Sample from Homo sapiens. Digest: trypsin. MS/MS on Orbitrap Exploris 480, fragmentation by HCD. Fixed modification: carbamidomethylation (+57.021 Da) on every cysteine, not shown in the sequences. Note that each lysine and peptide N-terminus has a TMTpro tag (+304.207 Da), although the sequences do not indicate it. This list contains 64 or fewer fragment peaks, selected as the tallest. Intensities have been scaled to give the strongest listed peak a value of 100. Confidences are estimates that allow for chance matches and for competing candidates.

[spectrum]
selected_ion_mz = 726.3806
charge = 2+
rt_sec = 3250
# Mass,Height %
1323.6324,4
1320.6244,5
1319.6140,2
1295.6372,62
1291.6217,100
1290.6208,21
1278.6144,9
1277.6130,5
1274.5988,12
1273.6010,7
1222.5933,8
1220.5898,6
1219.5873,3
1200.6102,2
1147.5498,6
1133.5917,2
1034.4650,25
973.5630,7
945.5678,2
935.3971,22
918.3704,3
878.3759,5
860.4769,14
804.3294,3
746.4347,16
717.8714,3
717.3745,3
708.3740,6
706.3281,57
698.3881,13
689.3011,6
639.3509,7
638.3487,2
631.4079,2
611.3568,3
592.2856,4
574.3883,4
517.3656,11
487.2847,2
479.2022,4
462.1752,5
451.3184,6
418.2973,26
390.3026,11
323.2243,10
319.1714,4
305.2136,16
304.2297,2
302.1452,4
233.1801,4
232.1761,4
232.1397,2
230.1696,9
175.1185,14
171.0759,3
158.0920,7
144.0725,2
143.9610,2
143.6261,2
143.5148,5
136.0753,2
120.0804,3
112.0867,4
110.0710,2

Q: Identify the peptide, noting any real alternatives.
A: LVGGDNLCSGR
Probability: 0.99

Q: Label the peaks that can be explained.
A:
m/z 112.0867: imm R-NH3
m/z 158.0920: y1-NH3
m/z 175.1185: y1
m/z 232.1397: y2
m/z 302.1452: y3-NH3
m/z 305.2136: tag ion
m/z 319.1714: y3
m/z 390.3026: a1
m/z 418.2973: b1
m/z 462.1752: y4-NH3
m/z 479.2022: y4
m/z 517.3656: b2
m/z 574.3883: b3
m/z 592.2856: y5
m/z 631.4079: b4
m/z 689.3011: y6-NH3
m/z 706.3281: y6
m/z 717.3745: precursor-H2O++
m/z 717.8714: precursor-NH3++
m/z 746.4347: b5
m/z 804.3294: y7-NH3
m/z 860.4769: b6
m/z 878.3759: y8
m/z 918.3704: y9-NH3
m/z 935.3971: y9
m/z 945.5678: a7
m/z 973.5630: b7
m/z 1034.4650: y10
m/z 1133.5917: b8

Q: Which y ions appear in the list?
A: y1, y2, y3, y4, y5, y6, y8, y9 and y10.

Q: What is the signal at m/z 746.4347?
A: You are looking at b5 at m/z 746.4347, which corresponds to the first 5 residues (LVGGD), charge 1+.

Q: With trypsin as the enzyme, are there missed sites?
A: No missed cleavages.